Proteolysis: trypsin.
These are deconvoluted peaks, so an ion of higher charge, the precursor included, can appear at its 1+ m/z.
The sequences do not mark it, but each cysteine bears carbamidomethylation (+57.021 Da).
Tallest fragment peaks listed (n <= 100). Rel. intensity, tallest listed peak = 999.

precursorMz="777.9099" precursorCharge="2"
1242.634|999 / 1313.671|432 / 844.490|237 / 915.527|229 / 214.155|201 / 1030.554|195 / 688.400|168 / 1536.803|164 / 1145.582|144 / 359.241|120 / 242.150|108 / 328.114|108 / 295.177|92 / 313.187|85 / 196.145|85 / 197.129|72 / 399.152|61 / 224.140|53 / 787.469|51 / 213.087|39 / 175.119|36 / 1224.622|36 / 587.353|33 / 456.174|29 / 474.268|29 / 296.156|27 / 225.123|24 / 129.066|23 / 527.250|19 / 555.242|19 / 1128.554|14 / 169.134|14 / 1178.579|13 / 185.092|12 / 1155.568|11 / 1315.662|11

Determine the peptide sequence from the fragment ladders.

The precursor ion (m/z 777.9099, charge 2+) has a neutral mass of 1553.805 Da.

y series, reading in from the C-terminus, initial value water plus a proton (19.018):
y1 175.119: +156.101 = R
y3 359.241: +184.122 = a gap that could be A + L/I
y4 474.268: +115.027 = D
y5 587.353: +113.085 = L/I
y6 688.400: +101.047 = T
y7 787.469: +99.069 = V
y8 844.490: +57.021 = G
y9 915.527: +71.037 = A
y10 1030.554: +115.027 = D
y11 1145.582: +115.028 = D
y12 1242.634: +97.052 = P
y13 1313.671: +71.037 = A
What remains between the final y ion and the whole peptide (MH+)? 241.14 = a gap that could be L/I + Q

b fragments, read from the N-terminus, starting with one proton (1.007):
b2 242.150: +241.143 = a gap that could be L/I + Q
b3 313.187: +71.037 = A

Sequence with mass gaps: <241.143>APDDAGVTLD<184.122>R. Leu and Ile weigh the same, so both are written L.

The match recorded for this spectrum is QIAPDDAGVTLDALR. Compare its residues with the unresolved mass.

QI accounts for the 241.143 gap (calc. 241.143).
AL accounts for the 184.122 gap (calc. 184.121).
The whole peptide comes to 1553.805 Da, against 1553.805 measured.

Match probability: 0.99
Ions assigned:
129.066	int(AG)
175.119	y1
185.092	int(PD-CO)
213.087	int(PD)
214.155	a2
224.140	b2-H2O
225.123	b2-NH3
242.150	b2
295.177	b3-H2O
313.187	b3
328.114	int(PDD)
359.241	y3
399.152	int(APDD)
456.174	int(PDDAG)
474.268	y4
555.242	int(PDDAGV)
587.353	y5
688.400	y6
787.469	y7
844.490	y8
915.527	y9
1030.554	y10
1128.554	y11-NH3
1145.582	y11
1178.579	b12-H2O
1224.622	y12-H2O
1242.634	y12
1313.671	y13